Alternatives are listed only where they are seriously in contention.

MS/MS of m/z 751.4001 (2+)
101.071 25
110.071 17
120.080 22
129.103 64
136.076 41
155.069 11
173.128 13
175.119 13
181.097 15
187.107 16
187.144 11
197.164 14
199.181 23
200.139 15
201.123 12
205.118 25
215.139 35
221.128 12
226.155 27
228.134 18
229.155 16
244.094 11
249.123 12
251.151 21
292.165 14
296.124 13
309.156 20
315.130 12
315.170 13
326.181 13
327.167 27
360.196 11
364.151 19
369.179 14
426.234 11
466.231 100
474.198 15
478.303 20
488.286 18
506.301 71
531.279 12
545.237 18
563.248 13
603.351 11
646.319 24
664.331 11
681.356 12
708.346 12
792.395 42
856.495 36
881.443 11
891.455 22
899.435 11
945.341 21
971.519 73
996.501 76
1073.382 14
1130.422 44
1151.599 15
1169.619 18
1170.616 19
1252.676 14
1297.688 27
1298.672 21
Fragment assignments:
- 466.231: int. PPGVD
- 996.501: y10
- 971.519: b9
- 506.301: b4
- 136.076: immonium Y
- 856.495: b8
- 327.167: int. PTQ
- 1297.688: b12
- 101.071: immonium Q
- 205.118: y2
- 309.156: int. PTQ-18
- 478.303: a4
- 1170.616: b11 isotope
- 488.286: b4-18
- 1169.619: b11
- 187.107: y2-18
- 1151.599: b11-18
- 369.179: int. PGVD
- 292.165: b2
- 315.170: y3-18
- 531.279: y5
- 881.443: y9-18
- 426.234: int. PTQV
- 603.351: b5
ID: KYTLPPGVDPTQVS
How sure: 99%
PTMs: none
Chemical formula: C68H108N16O22
Share of listed intensity explained: 49%
Cleavages seen: 7 of 13
From protein: Heat shock protein beta-1 (HSPB1, P04792)
Species: Homo sapiens
Peptide ends: one end was not made by the enzyme
Stretches of unproven order: K1-Y2, T3-L4, P6-V8, P10-T11, V13-S14

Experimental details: In terms of species, the sample is from Homo sapiens. Conditions of this sample: material: sperm; extract: acid-extracted protamines, gel bands of protamine 1 and 2. Proteins were subjected to digestion with trypsin. Data acquired on Orbitrap Fusion Lumos.